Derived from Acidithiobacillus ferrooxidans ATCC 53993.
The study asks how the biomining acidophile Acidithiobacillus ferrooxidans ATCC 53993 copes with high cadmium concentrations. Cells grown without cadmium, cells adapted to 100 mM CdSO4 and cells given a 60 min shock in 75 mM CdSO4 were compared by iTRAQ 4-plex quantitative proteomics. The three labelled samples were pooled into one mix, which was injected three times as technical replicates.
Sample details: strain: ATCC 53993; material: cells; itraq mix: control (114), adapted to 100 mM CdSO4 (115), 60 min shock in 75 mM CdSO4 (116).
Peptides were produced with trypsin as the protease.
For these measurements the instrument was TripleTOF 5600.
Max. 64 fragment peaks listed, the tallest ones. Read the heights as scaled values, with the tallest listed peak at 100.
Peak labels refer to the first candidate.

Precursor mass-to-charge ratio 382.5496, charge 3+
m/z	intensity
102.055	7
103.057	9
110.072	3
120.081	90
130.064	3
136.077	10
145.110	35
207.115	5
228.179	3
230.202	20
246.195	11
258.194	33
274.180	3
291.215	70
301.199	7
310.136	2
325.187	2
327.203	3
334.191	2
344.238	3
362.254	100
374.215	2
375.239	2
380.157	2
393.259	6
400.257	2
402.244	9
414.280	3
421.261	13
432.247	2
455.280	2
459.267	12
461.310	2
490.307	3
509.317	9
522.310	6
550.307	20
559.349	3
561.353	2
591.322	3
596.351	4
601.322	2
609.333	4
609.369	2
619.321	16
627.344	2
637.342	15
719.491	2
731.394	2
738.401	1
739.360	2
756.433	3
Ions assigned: y1 +K[+144.1021] (291.215), y2 +A (362.254), y3 +F (509.317), y4 +S (596.351), b1 +[+144.1021]-L (258.194), b2 +Y (421.261), b3 +E (550.307), b4 +S (637.342), b4-H2O (619.321), a1 (230.202), a2 (393.259), a3 (522.310), Imm-E (102.055), Imm-F (120.081), Imm-Y (136.077), intact tag (145.110)
Sequence: [+144.1021]-LYESFAK[+144.1021]
Match confidence: very strong, 99%
Modified residues: an iTRAQ 4-plex tag on the N-terminus and an iTRAQ 4-plex tag on K7
Molecular formula: C49[13C]6H84N10[15N]2O14
Monoisotopic mass: 1144.6372 Da
Protein: Ribonuclease R (rnr, P54084)